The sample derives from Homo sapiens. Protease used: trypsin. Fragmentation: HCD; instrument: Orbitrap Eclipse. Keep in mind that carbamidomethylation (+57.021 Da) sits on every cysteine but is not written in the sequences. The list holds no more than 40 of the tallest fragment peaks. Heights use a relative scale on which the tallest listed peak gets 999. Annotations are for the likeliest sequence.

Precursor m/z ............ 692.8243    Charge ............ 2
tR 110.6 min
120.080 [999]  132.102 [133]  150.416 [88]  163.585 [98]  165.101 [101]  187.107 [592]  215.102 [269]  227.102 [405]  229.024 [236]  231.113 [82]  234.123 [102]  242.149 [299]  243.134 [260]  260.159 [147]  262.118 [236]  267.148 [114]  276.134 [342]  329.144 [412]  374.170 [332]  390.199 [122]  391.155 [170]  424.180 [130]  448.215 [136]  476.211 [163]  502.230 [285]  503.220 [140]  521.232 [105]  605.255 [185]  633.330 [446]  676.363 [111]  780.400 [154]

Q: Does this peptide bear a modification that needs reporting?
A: No reportable modification.

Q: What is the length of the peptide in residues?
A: The peptide has 11 residues.

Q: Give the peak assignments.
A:
120.080: imm F
132.102: y(1)+
187.107: a(2)+
215.102: b(2)+
227.102: internal-PE
234.123: internal-NF-CO
242.149: y(2)-H2O+
243.134: y(2)-NH3+
260.159: y(2)+
262.118: internal-NF
276.134: internal-FQ
329.144: b(3)+
374.170: internal-EFP
390.199: y(3)-NH3+
448.215: a(4)+
476.211: b(4)+
502.230: internal-PEFQ
605.255: b(5)+

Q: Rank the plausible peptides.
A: DVNFEFPEFQL
Match confidence: confident, 99%

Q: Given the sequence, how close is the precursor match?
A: The theoretical value, m/z 692.8246, yields a relative error of -0.5 ppm.

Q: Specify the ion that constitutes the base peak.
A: m/z 120.080, ion imm F, the immonium ion of phenylalanine.

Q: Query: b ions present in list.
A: b2, b3, b4 and b5.